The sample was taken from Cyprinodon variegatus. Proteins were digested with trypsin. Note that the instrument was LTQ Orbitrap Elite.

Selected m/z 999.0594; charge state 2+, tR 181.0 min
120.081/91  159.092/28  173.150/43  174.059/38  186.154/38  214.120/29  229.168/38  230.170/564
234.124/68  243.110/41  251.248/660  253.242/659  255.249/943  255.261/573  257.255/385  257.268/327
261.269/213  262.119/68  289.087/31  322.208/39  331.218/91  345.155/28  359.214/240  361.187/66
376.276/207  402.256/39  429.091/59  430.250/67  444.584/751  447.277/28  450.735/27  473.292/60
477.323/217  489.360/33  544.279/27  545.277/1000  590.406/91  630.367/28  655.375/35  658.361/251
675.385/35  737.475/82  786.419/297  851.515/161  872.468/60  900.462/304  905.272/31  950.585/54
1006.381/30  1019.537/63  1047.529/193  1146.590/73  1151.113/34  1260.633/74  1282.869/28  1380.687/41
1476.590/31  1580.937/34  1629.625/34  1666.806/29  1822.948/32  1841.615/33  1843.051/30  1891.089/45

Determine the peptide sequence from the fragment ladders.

Precursor m/z = 999.0594, charge = 2+, neutral mass = 1996.104 Da.

In the y series, reading runs from the C-terminus and begins at water plus a proton (19.018):
y1 376.276: +357.258 = K(+229.16)
y2 477.323: +101.047 = T
y3 590.406: +113.083 = L/I
y4 737.475: +147.069 = F
y5 851.515: +114.040 = N
y6 950.585: +99.070 = V
What remains between the final y ion and the whole peptide (MH+)? 1046.53 = an unassigned stretch

The b-ion series, read from the N-terminus, with a start of 1.007 (one proton):
b1 359.214: +358.207 = E with the terminal +229.16
b2 430.250: +71.036 = A
b3 545.277: +115.027 = D
b4 658.361: +113.084 = L/I
b5 786.419: +128.058 = Q
b6 900.462: +114.043 = N
b7 1047.529: +147.067 = F
b8 1146.590: +99.061 = V
b9 1260.633: +114.043 = N

The peptide assignment is [TMT6plex]-EADIQNFVNFITK[TMT6plex], for which the calculated mass is 1996.104 Da. Telling L from I takes more than these masses.

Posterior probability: 99%
Annotated peaks:
- 545.277: b3+
- 230.170: whole tag
- 900.462: b6+
- 786.419: b5+
- 658.361: b4+
- 359.214: b1+
- 477.323: y2+
- 376.276: y1+
- 1047.529: b7+
- 851.515: y5+
- 331.218: a1+
- 590.406: y3+
- 120.081: Imm-F
- 737.475: y4+
- 1260.633: b9+
- 1146.590: b8+
- 430.250: b2+
- 361.187: int. NFV
- 1019.537: a7+
- 872.468: a6+
- 950.585: y6+
- 402.256: a2+
- 630.367: a4+